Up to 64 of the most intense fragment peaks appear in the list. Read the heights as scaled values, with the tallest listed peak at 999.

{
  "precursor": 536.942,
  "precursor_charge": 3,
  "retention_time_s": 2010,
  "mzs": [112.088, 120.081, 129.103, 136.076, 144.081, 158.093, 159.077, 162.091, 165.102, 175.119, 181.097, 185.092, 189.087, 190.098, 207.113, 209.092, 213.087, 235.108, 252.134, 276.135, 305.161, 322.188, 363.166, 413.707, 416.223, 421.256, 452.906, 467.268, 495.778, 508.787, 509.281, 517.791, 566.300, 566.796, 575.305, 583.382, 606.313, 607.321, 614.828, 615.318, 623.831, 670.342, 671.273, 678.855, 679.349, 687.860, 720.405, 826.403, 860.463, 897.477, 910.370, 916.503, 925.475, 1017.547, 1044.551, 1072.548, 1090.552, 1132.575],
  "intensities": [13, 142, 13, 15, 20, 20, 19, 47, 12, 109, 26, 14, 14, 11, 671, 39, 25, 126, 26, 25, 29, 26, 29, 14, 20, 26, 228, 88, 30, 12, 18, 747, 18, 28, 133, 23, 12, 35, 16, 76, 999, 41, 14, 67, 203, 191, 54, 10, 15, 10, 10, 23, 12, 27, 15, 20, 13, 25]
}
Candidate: SFQPDTGRIE(cam)VFR [very likely]
Modifications: carbamidomethylation on E10
Formula: C71H109N21O22
Calculated mass: 1607.8056 Da
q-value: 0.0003
Protein match: Pyruvate carboxylase, mitochondrial (PC, P11498)
Order not fixed by the main ion series: S1-F2, G7-R8
Ion assignments:
imm(R-NH3) 112.09
imm(F) 120.08
y1-NH3 158.09
int. TG 159.08
y1 175.12
int. PD-CO 185.09
a2 207.11
int. PD 213.09
b2 235.11
int. FQ 276.14
y2-NH3 305.16
y2 322.19
b3 363.17
y10 3+ 416.22
y3 421.26
y7 2+ 467.27
y8-H2O 2+ 508.79
y8-NH3 2+ 509.28
y8 2+ 517.79
y9-H2O 2+ 566.30
y9-NH3 2+ 566.80
y9 2+ 575.31
y4 607.32
y10-H2O 2+ 614.83
y10-NH3 2+ 615.32
y10 2+ 623.83
y11-H2O 2+ 678.86
y11-NH3 2+ 679.35
y11 2+ 687.86
y5 720.41
y7-NH3 916.50
y8-NH3 1017.55
y9-NH3 1132.58

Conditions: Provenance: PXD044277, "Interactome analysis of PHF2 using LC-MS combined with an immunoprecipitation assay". Species sampled: Homo sapiens. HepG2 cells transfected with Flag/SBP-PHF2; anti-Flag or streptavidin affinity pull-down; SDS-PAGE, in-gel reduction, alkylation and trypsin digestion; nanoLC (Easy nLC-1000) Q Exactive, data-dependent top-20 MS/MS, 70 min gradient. Recorded for this sample: strain: HepG2; material: cells; genotype: overexpression of Flag/SBP-tagged PHF2; extract: streptavidin affinity pull-down; treatment: bait: Flag/SBP-PHF2. The peptides result from digestion with trypsin. Spectra were recorded on Q Exactive using HCD fragmentation.